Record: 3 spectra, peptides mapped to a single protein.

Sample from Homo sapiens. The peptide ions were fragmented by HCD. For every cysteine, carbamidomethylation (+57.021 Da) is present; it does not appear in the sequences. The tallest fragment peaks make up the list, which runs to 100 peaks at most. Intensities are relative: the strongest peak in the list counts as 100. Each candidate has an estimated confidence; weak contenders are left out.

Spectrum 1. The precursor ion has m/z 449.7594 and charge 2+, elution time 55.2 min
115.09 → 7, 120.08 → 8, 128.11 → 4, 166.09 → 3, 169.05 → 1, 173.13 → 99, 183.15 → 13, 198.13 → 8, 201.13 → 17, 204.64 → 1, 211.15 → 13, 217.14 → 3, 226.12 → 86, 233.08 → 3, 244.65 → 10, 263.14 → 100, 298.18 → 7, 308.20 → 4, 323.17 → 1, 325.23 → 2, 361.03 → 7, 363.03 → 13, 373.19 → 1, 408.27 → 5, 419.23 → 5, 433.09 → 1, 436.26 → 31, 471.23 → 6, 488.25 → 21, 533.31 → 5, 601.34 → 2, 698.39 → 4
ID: SIPIPQPF
Conf.: high
Matched peaks: y2 at 263.14 | a2 at 173.13 | internal PQ at 226.12 | internal PIPQ at 436.26 | y4 at 488.25 | b2 at 201.13 | internal IP-CO at 183.15 | internal IP at 211.15 | internal PQ-CO at 198.13 | imm(F) at 120.08 | b3 at 298.18 | y4-NH3 at 471.23 | internal PIPQP at 533.31 | internal PIP at 308.20 | y6 at 698.39 | y1 at 166.09 | y5 at 601.34 | y3-H2O at 373.19 | internal PQP at 323.17

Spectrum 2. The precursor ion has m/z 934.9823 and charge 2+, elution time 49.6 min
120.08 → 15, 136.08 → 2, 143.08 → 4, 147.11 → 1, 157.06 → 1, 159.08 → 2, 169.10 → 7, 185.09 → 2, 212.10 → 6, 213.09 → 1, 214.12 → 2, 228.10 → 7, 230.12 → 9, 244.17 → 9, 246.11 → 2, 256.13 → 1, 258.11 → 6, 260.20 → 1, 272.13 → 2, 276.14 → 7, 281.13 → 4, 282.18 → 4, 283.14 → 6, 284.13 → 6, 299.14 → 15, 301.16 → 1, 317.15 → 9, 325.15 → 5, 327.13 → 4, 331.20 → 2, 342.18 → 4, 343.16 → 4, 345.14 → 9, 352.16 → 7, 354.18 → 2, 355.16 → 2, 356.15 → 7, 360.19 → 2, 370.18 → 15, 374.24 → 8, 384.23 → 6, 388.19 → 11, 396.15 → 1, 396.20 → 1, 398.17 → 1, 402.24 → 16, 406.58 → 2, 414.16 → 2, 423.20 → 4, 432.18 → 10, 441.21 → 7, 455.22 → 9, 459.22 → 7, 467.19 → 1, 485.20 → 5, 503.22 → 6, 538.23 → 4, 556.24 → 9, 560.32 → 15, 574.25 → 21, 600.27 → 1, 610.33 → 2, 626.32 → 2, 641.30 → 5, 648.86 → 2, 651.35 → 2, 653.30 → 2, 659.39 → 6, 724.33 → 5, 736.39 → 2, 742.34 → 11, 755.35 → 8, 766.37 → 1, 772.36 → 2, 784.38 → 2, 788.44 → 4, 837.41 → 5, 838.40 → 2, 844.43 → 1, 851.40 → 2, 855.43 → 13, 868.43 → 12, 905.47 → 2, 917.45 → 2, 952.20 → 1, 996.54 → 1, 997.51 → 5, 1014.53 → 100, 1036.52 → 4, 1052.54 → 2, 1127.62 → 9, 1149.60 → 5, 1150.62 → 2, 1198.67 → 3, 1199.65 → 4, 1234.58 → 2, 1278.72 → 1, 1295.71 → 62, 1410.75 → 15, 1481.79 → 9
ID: AASSAADPAIPEEVWNIK
Conf.: high
Matched peaks: y8 at 1014.53 | y11 at 1295.71 | b7 at 574.25 | y4 at 560.32 | b5-H2O at 370.18 | b4-H2O at 299.14 | y12 at 1410.75 | b10 at 855.43 | b5 at 388.19 | b9 at 742.34 | b7-H2O at 556.24 | y13 at 1481.79 | internal PEEV at 455.22 | y9 at 1127.62 | b3 at 230.12 | b4 at 317.15 | internal SAAD at 345.14 | y3 at 374.24 | internal PA at 169.10 | b6-H2O at 441.21 | internal ASS-H2O at 228.10 | b6 at 459.22 | internal PEE at 356.15 | y5 at 659.39 | internal ADP at 284.13 | internal AAD at 258.11 | b3-H2O at 212.10 | y8-NH3 at 997.51 | internal PEEVW at 641.30 | b10-H2O at 837.41 | b9-H2O at 724.33 | internal PAI at 282.18 | b2 at 143.08 | y6 at 788.44 | y10 at 1198.67 | internal AADP at 355.16 | internal AS at 159.08 | a5 at 360.19 | internal DP-CO at 185.09 | internal ASS at 246.11 | b8-H2O at 653.30 | y2 at 260.20 | y1 at 147.11 | internal DP at 213.09 | y8-H2O at 996.54

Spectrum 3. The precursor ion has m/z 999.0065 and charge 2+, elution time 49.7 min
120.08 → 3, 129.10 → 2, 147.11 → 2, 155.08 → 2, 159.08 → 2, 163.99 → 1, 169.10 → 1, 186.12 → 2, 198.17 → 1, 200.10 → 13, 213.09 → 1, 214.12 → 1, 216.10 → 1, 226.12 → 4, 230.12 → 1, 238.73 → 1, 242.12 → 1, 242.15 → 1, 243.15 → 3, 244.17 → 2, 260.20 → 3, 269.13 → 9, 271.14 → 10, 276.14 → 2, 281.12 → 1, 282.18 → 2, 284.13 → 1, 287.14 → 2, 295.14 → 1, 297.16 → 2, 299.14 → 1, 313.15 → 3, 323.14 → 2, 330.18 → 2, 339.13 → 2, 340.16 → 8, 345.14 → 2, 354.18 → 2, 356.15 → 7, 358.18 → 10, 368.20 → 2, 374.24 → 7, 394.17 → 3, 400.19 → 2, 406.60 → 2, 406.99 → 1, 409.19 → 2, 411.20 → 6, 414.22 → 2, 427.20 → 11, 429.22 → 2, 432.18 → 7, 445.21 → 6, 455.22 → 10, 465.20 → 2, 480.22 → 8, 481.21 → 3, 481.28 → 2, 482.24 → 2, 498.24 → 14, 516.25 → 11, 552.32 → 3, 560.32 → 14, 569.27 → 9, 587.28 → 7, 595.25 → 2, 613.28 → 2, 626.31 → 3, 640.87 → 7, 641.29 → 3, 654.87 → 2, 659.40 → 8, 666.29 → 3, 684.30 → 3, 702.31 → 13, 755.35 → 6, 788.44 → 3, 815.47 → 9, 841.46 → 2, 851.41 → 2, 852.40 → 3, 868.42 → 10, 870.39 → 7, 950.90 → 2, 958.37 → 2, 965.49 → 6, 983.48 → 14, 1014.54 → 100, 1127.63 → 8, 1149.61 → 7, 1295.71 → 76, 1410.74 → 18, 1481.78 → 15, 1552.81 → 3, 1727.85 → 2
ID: GAAASSAADPAIPEEVWNIK
Conf.: fairly high
Matched peaks: y8 at 1014.54 | y11 at 1295.71 | y12 at 1410.74 | y13 at 1481.78 | b12 at 983.48 | y4 at 560.32 | b7-H2O at 498.24 | b9 at 702.31 | b3 at 200.10 | b7 at 516.25 | b6-H2O at 427.20 | b4 at 271.14 | b5 at 358.18 | internal PEEV at 455.22 | b8-H2O at 569.27 | b5-H2O at 340.16 | y9 at 1127.63 | y5 at 659.40 | b11 at 870.39 | y3 at 374.24 | b8 at 587.28 | internal PEEVWN at 755.35 | b6 at 445.21 | b12-H2O at 965.49 | a4 at 243.15 | b11-H2O at 852.40 | b9-H2O at 684.30 | y14 at 1552.81 | y6 at 788.44 | y2 at 260.20 | internal AS at 159.08 | internal PAI at 282.18 | y1 at 147.11 | a5 at 330.18 | internal WNI at 414.22 | y1-H2O at 129.10 | internal DP at 213.09 | internal AAA at 214.12 | internal ADP at 284.13 | internal AAS at 230.12 | internal PA at 169.10

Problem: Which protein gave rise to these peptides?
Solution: Serine/threonine-protein kinase B-raf (BRAF, P15056).

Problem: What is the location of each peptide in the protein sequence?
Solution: GAAASSAADPAIPEEVWNIK (32-51), AASSAADPAIPEEVWNIK (34-51), SIPIPQPF (339-346).

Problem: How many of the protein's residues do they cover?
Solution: 28 of 766 residues; coverage 4%.